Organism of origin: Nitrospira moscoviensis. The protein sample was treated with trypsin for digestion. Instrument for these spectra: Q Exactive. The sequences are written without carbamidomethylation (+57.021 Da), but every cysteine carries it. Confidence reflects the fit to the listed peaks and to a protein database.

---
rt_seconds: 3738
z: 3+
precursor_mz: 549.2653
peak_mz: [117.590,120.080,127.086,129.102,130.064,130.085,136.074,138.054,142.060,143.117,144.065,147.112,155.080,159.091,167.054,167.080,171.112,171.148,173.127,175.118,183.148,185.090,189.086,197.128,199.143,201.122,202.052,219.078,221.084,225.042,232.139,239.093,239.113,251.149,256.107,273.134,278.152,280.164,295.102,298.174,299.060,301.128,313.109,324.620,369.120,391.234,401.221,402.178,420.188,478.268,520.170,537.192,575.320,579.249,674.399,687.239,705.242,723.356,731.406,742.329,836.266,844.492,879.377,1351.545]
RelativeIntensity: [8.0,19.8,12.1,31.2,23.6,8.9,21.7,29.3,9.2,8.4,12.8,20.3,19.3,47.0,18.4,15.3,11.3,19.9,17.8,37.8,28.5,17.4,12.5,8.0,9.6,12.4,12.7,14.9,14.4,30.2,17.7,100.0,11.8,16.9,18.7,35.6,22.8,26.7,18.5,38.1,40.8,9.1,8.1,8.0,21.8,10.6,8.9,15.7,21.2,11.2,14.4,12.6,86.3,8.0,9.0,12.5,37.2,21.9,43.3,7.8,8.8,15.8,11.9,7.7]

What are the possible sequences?
AM(+15.99)EGDQGPLGVPSIMK (very strong)

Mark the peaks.
129.10 = y1-H2O; 130.09 = y1-NH3; 147.11 = y1; 155.08 = b2-CH4SO; 219.08 = b2; 278.15 = y2; 280.16 = internal-PSI-H2O; 298.17 = internal-PSI; 391.23 = y3; 478.27 = y4; 520.17 = b5; 575.32 = y5; 674.40 = y6; 687.24 = b7-H2O; 705.24 = b7; 731.41 = y7; 844.49 = y8